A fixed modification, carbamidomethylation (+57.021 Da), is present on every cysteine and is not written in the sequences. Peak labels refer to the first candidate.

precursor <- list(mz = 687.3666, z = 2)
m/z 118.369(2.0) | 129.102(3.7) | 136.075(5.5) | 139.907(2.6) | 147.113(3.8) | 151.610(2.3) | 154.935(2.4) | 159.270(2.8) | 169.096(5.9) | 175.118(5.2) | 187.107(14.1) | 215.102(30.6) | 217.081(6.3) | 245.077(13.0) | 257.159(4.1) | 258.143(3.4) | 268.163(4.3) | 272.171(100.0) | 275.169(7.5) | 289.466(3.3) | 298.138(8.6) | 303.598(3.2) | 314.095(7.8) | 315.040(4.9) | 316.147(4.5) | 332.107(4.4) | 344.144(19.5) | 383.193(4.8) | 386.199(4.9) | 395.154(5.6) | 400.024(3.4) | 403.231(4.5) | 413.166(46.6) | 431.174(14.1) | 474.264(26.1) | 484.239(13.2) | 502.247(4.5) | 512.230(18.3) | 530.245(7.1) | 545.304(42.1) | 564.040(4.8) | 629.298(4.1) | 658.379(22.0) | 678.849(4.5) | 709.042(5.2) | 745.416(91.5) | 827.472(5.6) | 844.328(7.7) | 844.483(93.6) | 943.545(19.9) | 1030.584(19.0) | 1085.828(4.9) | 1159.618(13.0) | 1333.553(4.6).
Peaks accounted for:
m/z 147.113: y1+ +K
m/z 275.169: y2+ +Q
m/z 403.231: y3+ +Q
m/z 474.264: y4+ +A
m/z 545.304: y5+ +A
m/z 658.379: y6+ +I
m/z 745.416: y7+ +S
m/z 844.483: y8+ +V
m/z 943.545: y9+ +V
m/z 1030.584: y10+ +S
m/z 1159.618: y11+ +E
m/z 215.102: b2+ +VN(deam)
m/z 344.144: b3+ +E
m/z 431.174: b4+ +S
m/z 530.245: b5+ +V
m/z 129.102: y1-H2O+
m/z 257.159: y2-H2O+
m/z 258.143: y2-NH3+
m/z 386.199: y3-NH3+
m/z 413.166: b4-H2O+
m/z 512.230: b5-H2O+
m/z 187.107: a2+
m/z 316.147: a3+
m/z 502.247: a5+
m/z 678.849: precursor-NH3++
m/z 217.081: internal ES
m/z 245.077: internal N(deam)E
m/z 314.095: internal N(deam)ES-H2O
m/z 332.107: internal N(deam)ES
Candidate sequences: {"VN(deam)ESVVSIAAQQK": 0.99}
PTMs: deamidation on N2
Chemical formula: C58H100N16O22
Calculated monoisotopic mass: 1372.7198 Da
Precursor error: -0.8 ppm
Intensity explained: 72%
Backbone bonds with an ion: 11 of 12
Organism: Homo sapiens
Stretches of unproven order: V1-N2

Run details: The sample under study is from Homo sapiens. For digestion, trypsin was used. Fragmentation used: HCD.